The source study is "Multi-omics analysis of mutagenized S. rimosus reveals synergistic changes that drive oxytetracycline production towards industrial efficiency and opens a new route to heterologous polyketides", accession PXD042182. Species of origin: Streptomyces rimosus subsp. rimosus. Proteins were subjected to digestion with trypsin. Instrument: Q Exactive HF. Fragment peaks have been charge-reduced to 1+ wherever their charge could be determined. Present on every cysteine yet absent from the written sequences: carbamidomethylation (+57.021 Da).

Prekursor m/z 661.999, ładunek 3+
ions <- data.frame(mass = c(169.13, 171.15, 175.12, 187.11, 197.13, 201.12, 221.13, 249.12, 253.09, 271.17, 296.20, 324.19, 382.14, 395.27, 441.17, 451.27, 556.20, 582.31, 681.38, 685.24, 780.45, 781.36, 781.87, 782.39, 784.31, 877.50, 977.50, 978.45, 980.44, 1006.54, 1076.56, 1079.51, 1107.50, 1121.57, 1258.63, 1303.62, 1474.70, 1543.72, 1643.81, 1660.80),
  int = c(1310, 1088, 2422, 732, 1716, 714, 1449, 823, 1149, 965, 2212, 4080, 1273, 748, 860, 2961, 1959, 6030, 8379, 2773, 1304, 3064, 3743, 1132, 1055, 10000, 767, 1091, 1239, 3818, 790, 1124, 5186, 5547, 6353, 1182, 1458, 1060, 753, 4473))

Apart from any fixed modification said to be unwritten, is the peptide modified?
Yes, report cyclisation to pyroglutamate on the N-terminus.

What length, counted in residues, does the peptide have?
The peptide is 17 residues long.

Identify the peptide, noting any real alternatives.
[Gln->pyro-Glu]-QLVVSSEHDEPVVMYLR (prob. 99%)

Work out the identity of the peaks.
y7: 877.50
y5: 681.38
y10: 1258.63
y4: 582.31
y9: 1121.57
b10: 1107.50
y14: 1660.80
b3: 324.19
y8: 1006.54
y13²⁺ isotope: 781.87
y13²⁺: 781.36
y3: 451.27
y1: 175.12
a3: 296.20
a2: 197.13
y12: 1474.70
y6: 780.45
internal EHD: 382.14
b12: 1303.62
internal HD: 253.09
a10: 1079.51
b9: 978.45
y13-H2O: 1543.72
y2-NH3: 271.17
internal SSEH: 441.17
internal VS: 187.11

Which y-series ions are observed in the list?
y1, y3, y4, y5, y6, y7, y8, y9, y10, y12, y13 and y14.

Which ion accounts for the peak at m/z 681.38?
m/z: 681.38 | Ion: y5 | Description: the last 5 residues (VMYLR), charge 1+

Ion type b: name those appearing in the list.
b3, b9, b10 and b12.